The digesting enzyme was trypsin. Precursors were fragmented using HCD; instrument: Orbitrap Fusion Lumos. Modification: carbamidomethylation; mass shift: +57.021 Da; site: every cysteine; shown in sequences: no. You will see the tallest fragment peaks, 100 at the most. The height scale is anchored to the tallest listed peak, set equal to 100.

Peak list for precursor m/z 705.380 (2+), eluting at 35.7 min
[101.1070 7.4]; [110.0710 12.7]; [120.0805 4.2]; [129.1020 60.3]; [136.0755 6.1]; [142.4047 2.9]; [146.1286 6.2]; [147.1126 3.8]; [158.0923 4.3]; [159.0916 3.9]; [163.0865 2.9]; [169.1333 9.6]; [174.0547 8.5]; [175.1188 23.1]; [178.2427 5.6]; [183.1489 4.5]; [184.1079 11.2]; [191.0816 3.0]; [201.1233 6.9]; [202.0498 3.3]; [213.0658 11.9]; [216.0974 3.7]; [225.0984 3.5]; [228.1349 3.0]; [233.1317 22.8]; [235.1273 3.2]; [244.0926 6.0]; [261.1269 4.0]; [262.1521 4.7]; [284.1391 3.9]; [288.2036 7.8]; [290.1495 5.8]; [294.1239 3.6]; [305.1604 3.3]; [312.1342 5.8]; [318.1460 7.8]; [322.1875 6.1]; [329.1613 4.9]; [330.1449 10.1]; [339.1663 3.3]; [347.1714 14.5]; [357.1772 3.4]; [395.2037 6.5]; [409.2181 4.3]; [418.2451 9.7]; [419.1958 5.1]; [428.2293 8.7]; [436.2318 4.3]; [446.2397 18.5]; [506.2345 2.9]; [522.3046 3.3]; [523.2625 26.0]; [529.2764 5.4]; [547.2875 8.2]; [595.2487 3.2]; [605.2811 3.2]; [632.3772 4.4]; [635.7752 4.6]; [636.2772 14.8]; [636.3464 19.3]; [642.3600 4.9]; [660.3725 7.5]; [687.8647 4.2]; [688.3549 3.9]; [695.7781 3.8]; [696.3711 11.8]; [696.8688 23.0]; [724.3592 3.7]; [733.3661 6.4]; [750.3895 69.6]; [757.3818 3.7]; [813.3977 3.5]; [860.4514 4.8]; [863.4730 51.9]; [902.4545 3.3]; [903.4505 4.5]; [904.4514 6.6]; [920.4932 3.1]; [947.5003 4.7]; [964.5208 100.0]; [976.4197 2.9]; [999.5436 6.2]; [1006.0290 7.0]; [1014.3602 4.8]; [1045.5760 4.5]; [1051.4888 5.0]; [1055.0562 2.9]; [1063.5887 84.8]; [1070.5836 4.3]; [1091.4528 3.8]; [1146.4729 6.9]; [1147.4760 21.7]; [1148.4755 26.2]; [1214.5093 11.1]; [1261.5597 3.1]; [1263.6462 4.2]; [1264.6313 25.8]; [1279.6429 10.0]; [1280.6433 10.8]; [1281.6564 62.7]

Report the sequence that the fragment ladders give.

Precursor neutral mass is 1408.745 Da (m/z 705.380, charge state 2+).

y ladder, read from the C-terminal end, beginning with water plus a proton (19.018):
y1 175.1188: +156.1010 = R
y2 322.1875: +147.0687 = F
y3 436.2318: +114.0443 = N
y4 523.2625: +87.0307 = S
y5 636.3464: +113.0839 = L/I
y6 750.3895: +114.0431 = N
y7 863.4730: +113.0835 = L/I
y8 964.5208: +101.0478 = T
y9 1063.5887: +99.0679 = V
y? 1281.6564: +218.0677 = perhaps A + M(+15.99), or M + S (order unknown)
Spacing between the final y ion and MH+: 128.10 = K

b series, reading in from the N-terminus, initial value a proton (1.007):
b? 347.1714: +346.1641 = unidentified residues
b? 446.2397: +99.0683 = V
b? 547.2875: +101.0478 = T
b? 660.3725: +113.0850 = L/I

Sequence with mass gaps: K[218.0677]VTLNLSNFR. Leu and Ile weigh the same, so both are written L.

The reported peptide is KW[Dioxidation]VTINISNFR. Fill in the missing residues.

218.0677 Da is W[Dioxidation], whose residues add up to 218.069.
Calculated mass 1408.746 Da; observed 1408.745 Da.

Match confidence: 0.90
Matched peaks:
mz,ion
964.5208,y8
1063.5887,y9
750.3895,y6
1281.6564,y10
863.4730,y7
523.2625,y4
1264.6313,y10-NH3
175.1188,y1
696.8688,p-NH3(2+)
636.3464,y5
446.2397,b3
347.1714,b2
696.3711,p-H2O(2+)
330.1449,b2-NH3
418.2451,a3
428.2293,b3-H2O
547.2875,b4
318.1460,W[Dioxidation]V internal
660.3725,b5
101.1070,a1
201.1233,VT internal
733.3661,y6-NH3
322.1875,y2
290.1495,W[Dioxidation]V-CO internal
529.2764,b4-H2O
419.1958,W[Dioxidation]VT internal
329.1613,b2-H2O
642.3600,b5-H2O
947.5003,y8-NH3
1045.5760,y9-H2O
632.3772,a5
436.2318,y3
158.0923,y1-NH3
120.0805,imm F
1263.6462,y10-H2O
159.0916,imm W
757.3818,b6-NH3
305.1604,y2-NH3
228.1349,IN internal
506.2345,y4-NH3